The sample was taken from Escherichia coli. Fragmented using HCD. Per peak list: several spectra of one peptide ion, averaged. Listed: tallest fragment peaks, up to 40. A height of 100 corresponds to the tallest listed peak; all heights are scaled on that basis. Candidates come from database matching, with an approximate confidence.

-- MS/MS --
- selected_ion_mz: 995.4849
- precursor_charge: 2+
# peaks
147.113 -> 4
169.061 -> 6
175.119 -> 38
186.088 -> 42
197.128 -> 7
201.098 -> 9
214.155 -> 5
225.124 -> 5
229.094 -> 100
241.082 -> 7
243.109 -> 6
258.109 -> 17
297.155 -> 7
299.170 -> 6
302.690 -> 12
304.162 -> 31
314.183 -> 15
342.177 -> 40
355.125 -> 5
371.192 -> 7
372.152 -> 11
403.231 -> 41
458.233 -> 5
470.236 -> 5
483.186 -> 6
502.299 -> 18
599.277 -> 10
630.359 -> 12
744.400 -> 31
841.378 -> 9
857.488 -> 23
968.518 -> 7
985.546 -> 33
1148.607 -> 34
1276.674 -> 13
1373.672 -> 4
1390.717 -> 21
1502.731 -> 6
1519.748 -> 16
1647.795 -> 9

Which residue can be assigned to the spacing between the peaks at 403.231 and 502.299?
Gap of 99.068 observed, consistent with residue mass 99.068 for valine (V).

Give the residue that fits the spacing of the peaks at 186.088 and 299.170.
That is a gap of 113.082, so it matches leucine or isoleucine (L/I) (residue mass 113.084).

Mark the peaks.
y1: 175.119
y2: 304.162
y3: 403.231
y4: 502.299
y5: 630.359
y6: 744.400
y7: 857.488
y8: 985.546
y9: 1148.607
y10: 1276.674
y11: 1390.717
b2: 186.088
b3: 299.170
y8-NH3: 968.518
y11-NH3: 1373.672
b2-NH3: 169.061
internal NQ: 243.109
internal NQV: 342.177

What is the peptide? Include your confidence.
GQIQE[+43.9898]NQYQLNQVVER
Reliability: 99%

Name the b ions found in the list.
b2 and b3.

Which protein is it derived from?
Cell division coordinator CpoB (cpoB, P45955), residues 75 to 90.